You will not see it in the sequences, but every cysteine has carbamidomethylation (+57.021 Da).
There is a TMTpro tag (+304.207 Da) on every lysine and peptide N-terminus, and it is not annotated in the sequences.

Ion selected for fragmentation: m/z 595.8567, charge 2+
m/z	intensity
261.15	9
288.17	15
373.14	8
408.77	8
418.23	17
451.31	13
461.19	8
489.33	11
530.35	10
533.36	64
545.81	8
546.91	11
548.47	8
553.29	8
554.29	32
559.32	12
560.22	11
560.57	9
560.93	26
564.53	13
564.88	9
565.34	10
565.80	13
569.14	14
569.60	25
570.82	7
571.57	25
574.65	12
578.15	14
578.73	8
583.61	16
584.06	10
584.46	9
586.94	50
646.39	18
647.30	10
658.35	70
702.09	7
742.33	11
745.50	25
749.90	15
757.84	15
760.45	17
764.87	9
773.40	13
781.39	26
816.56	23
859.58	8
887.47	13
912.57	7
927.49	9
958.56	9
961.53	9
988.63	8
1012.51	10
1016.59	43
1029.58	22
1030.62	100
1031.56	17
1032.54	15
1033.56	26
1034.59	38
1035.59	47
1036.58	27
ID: LDLVAAER
P(correct): 0.99
Other candidates: nothing close
Mods: only the fixed ones
Formula: C46[13C]7H92N12[15N]2O16
Theoretical neutral mass: 1189.6991 Da
Share of listed intensity explained: 30%
Bond coverage: 7 of 7
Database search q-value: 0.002
Measured neutral mass: 1189.699 Da
Residues whose order the peaks leave open: none
Labelled peaks:
- y6, 658.35
- y7, 773.40
- b1, 418.23
- b2, 533.36
- b3, 646.39
- b4, 745.50
- b5, 816.56
- b6, 887.47
- b7, 1016.59
- a6, 859.58
- a7, 988.63
- p-H2O 2+, 586.94

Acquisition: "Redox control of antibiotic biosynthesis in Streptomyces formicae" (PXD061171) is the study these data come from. The sample derives from Streptomyces formicae. Biomass from SFM agar (5 days, cellophane) lysed in SDS, chloroform/methanol precipitation, trypsin digestion in SDC, TMT16plex labelling, pooled, high-pH reversed-phase fractionation, LC-MS/MS on Orbitrap Eclipse. Recorded for this sample: material: whole-cell biomass; medium: SFM agar; time: 5 days growth. Protease used: trypsin. Fragmentation was carried out by CID, with Orbitrap Eclipse as the instrument. Fragment m/z values are accurate only to about 0.5.